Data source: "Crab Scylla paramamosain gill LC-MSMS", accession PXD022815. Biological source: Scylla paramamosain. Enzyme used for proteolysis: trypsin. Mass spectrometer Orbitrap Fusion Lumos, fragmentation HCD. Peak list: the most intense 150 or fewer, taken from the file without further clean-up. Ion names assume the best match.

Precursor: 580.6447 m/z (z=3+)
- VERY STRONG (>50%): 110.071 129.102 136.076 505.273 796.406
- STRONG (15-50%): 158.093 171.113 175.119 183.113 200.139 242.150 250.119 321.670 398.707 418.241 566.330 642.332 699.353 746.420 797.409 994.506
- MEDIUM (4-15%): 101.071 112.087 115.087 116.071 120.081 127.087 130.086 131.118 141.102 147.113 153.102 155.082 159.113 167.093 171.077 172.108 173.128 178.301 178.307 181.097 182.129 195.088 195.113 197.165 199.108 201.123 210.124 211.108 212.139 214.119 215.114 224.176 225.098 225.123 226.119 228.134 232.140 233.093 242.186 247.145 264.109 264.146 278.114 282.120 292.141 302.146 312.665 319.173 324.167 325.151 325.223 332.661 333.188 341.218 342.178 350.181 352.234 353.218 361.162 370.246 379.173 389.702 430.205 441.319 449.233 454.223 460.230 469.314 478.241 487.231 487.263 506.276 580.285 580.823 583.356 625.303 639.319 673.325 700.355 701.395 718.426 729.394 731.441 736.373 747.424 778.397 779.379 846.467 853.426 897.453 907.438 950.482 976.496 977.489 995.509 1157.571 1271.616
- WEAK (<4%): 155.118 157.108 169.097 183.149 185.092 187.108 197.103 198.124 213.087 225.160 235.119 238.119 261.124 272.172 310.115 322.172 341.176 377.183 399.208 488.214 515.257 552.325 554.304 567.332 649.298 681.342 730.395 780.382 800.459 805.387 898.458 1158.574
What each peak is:
* 175.119 = y1 +R
* 232.140 = y2 +G
* 319.173 = y3 +S
* 418.241 = y4 +V
* 505.273 = y5 +S
* 642.332 = y6 +H
* 321.670 = y6²⁺
* 699.353 = y7 +G
* 350.181 = y7²⁺
* 796.406 = y8 +P
* 398.707 = y8²⁺
* 897.453 = y9 +T
* 449.233 = y9²⁺
* 994.506 = y10 +P
* 1157.571 = y11 +Y
* 1271.616 = y12 +N
* 242.186 = b2 +KL
* 370.246 = b3 +Q
* 469.314 = b4 +V
* 583.356 = b5 +N
* 746.420 = b6 +Y
* 157.108 = y1-H2O
* 158.093 = y1-NH3
* 215.114 = y2-NH3
* 302.146 = y3-NH3
* 487.263 = y5-H2O
* 625.303 = y6-NH3
* 312.665 = y6-H2O²⁺
* 681.342 = y7-H2O
* 341.176 = y7-H2O²⁺
* 778.397 = y8-H2O
* 779.379 = y8-NH3
* 389.702 = y8-H2O²⁺
* 976.496 = y10-H2O
* 224.176 = b2-H2O
* 225.160 = b2-NH3
* 352.234 = b3-H2O
* 353.218 = b3-NH3
* 566.330 = b5-NH3
* 729.394 = b6-NH3
* 441.319 = a4
* 718.426 = a6
* 127.087 = internal-PG-CO
* 155.082 = internal-PG
* 159.113 = internal-SV-CO
* 167.093 = internal-GH-CO
* 169.097 = internal-SV-H2O
* 171.113 = internal-PT-CO
* 181.097 = internal-PT-H2O
* 187.108 = internal-SV
* 195.088 = internal-GH
* 197.103 = internal-HS-CO
* 199.108 = internal-PT
* 200.139 = internal-QV-CO
* 214.119 = internal-VN
* 225.098 = internal-HS
* 228.134 = internal-QV
* 242.150 = internal-LQ
* 250.119 = internal-NY-CO
* 261.124 = internal-YP
* 264.109 = internal-GHS-H2O
* 278.114 = internal-NY
* 282.120 = internal-GHS
* 292.141 = internal-PGH
* 324.167 = internal-HSV
* 341.218 = internal-LQV
* 342.178 = internal-QVN
* 377.183 = internal-VNY
* 379.173 = internal-PGHS
* 478.241 = internal-PGHSV
* 101.071 = Q immonium
* 110.071 = H immonium
* 112.087 = R-NH3 immonium
* 136.076 = Y immonium
* 322.172 = y6²⁺ iso1
* 399.208 = y8²⁺ iso1
* 506.276 = y5 iso1
* 567.332 = b5-NH3 iso1
* 700.355 = y7 iso1
* 730.395 = b6-NH3 iso1
* 747.424 = b6 iso1
* 780.382 = y8-NH3 iso1
* 797.409 = y8 iso1
* 898.458 = y9 iso1
* 995.509 = y10 iso1
* 1158.574 = y11 iso1
Rank 1: KLQVNYPTPGHSVSGR
Match probability: 0.99
Modifications: none
Intensity explained: 73%
Bonds covered: 14 of 15
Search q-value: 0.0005
Protein match: Basement membrane-specific heparan sulfate proteoglycan core protein (O3P69_003490, A0AAW0UMJ9)
Protein positions: 1516-1531
Observed mass: 1738.912 Da
Order not fixed by the main ion series: K1-L2